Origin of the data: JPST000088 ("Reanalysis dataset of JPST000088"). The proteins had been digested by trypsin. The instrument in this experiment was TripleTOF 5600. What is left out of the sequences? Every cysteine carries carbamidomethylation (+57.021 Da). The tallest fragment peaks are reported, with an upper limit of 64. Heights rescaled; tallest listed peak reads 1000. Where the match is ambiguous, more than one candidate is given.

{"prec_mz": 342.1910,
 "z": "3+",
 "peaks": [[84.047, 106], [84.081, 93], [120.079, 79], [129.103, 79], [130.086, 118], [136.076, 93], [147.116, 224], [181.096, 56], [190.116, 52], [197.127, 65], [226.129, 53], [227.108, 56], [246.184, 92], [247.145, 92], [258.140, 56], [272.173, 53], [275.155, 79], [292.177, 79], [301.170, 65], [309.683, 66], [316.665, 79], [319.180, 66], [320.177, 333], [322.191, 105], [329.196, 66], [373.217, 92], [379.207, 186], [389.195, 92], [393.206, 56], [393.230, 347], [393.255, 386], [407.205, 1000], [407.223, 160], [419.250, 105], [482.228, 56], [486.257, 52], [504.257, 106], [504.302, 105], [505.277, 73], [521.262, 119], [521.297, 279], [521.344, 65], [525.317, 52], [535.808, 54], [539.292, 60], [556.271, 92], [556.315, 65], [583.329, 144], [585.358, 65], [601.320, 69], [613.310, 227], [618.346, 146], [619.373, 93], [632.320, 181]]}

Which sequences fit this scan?
RYSPQFVK - 0.98

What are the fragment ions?
ion	m/z
imm. K-NH3	84.081
imm. F	120.079
y1-H2O	129.103
y1-NH3	130.086
imm. Y	136.076
y1	147.116
y3^2+	197.127
y2	246.184
FV internal	247.145
a2	292.177
y5-NH3^2+	301.170
y5^2+	309.683
b5^2+	316.665
b2	320.177
a3	379.207
b3-H2O	389.195
y3	393.255
b3	407.205
b4-H2O	486.257
b4	504.257
b5	632.320

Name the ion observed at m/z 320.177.
That peak, m/z 320.177, is b2: the first 2 residues (RY), charge 1+.

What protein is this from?
Glycosyltransferase 8 domain-containing protein 1 (GLT8D1, Q68CQ7), residues 315 to 322.

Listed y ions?
y1, y2, y3 and y5.

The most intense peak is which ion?
You are looking at b3 at m/z 407.205, which corresponds to the first 3 residues (RYS), charge 1+.